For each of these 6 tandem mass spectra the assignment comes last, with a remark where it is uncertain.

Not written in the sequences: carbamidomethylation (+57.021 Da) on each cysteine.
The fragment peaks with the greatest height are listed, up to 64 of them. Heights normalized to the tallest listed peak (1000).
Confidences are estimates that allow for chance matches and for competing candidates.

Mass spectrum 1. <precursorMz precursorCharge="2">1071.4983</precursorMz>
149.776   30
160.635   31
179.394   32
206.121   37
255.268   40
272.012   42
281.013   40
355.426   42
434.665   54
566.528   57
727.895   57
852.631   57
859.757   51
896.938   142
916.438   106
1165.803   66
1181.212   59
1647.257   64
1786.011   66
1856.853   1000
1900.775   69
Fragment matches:
916.438	y9
1856.853	y17
Proposed peptides:
  DVAPPM[Oxidation]EEEIVPGNDTTSPK, 60%
  another sequence or form, 40%

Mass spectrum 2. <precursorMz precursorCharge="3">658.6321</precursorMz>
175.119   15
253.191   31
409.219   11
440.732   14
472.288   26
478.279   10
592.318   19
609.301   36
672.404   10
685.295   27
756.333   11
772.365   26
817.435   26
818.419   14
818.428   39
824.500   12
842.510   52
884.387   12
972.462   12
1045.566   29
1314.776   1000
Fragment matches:
609.301	y6
772.365	y7 +Y
Proposed peptides:
  IGGDAGTSLNSNDYGYGGQK, 60%
  another sequence or form, 40%

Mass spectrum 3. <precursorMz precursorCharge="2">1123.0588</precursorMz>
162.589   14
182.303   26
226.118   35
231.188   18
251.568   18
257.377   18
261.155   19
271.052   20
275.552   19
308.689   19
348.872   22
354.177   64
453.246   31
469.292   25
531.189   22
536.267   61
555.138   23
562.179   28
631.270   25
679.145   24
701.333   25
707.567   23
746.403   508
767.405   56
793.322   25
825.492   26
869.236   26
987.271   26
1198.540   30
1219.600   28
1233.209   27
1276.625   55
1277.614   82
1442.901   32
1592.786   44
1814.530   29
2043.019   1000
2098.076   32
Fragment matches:
261.155	y2 +NK
536.267	y5 +SST
746.403	y7 +PL
1219.600	y11
1276.625	y12 +G
2043.019	y20
226.118	int(PGA)
354.177	int(PGAQ)
453.246	int(PGAQV)
Proposed peptides:
  TTPGAQVSNLGMENVPLSSTNK, 90%
Chemical formula: C93H157N27O35S; Theoretical neutral mass: 2244.1056 Da; Bond coverage: 6 of 21

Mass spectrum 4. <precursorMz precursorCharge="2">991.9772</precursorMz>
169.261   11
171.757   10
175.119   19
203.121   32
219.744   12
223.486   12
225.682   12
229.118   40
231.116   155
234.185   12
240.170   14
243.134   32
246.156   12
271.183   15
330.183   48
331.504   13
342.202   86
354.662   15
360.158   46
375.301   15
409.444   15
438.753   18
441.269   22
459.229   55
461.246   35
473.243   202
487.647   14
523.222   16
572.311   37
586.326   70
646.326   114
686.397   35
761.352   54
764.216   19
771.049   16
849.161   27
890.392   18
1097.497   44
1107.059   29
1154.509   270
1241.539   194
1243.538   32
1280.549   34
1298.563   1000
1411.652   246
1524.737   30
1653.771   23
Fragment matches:
175.119	y1 +R
246.156	y2 +A
461.246	y4 +SQ
646.326	y6 +NA
761.352	y7 +D
890.392	y8 +E
1154.509	y10 +YT
1241.539	y11 +S
1298.563	y12 +G
1411.652	y13 +L
1524.737	y14 +L
1653.771	y15 +E
231.116	b2 +VM
330.183	b3 +V
459.229	b4 +E
572.311	b5 +L
1280.549	y12-H2O
203.121	a2
229.118	int(VE)
243.134	int(EL)
342.202	int(VEL)
360.158	int(MVE)
473.243	int(MVEL)
Proposed peptides:
  VMVELLGSYTEDNASQAR, 99%
Chemical formula: C83H135N23O31S; Theoretical neutral mass: 1981.9415 Da; Bond coverage: 13 of 17

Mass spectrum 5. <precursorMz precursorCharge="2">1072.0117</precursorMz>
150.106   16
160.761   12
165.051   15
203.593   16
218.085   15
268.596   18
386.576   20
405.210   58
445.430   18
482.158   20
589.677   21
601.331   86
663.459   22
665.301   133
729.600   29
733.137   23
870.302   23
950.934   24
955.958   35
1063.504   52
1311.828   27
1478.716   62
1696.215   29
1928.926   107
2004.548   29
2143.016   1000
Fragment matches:
405.210	y4
601.331	y6 +PV
1478.716	y16
665.301	b6
955.958	y20-NH3 2+
1063.504	precursor-NH3 2+
2143.016	precursor
Proposed peptides:
  SQPNHTPSGPPGPSSNPVSNGK, 60%
  another sequence or form, 40%

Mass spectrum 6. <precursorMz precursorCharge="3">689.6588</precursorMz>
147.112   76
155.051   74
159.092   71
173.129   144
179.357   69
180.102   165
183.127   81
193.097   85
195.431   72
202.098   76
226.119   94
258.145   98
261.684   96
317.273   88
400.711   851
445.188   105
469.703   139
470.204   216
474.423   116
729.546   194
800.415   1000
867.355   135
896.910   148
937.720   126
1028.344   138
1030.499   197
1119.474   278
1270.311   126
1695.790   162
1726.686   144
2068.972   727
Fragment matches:
147.112	y1 +K
800.415	y7
400.711	y7 2+
1030.499	y9 +TE
867.355	b8
469.703	b9 2+ +A
258.145	y2-H2O
226.119	int(PQ)
Proposed peptides:
  KGHEENGDAVTEPQVAEEK, 90%
Chemical formula: C85H135N25O35; Theoretical neutral mass: 2065.9552 Da; Bond coverage: 5 of 18

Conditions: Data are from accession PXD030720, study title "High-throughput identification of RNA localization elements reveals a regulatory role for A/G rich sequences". The material is from Mus musculus. The study identifies RNA sequence elements in mouse 3′ UTRs that direct transcripts to neurites, using a massively parallel reporter assay in neuronal cell lines. Proteins binding the identified localization elements were found by pull-down with desthiobiotinylated RNA probes from lysates of differentiated CAD or N2a cells, followed by LC-MS/MS. The enzyme used for digestion was trypsin. Acquisition was done on Q Exactive HF. These are deconvoluted peaks, so an ion of higher charge, the precursor included, can appear at its 1+ m/z.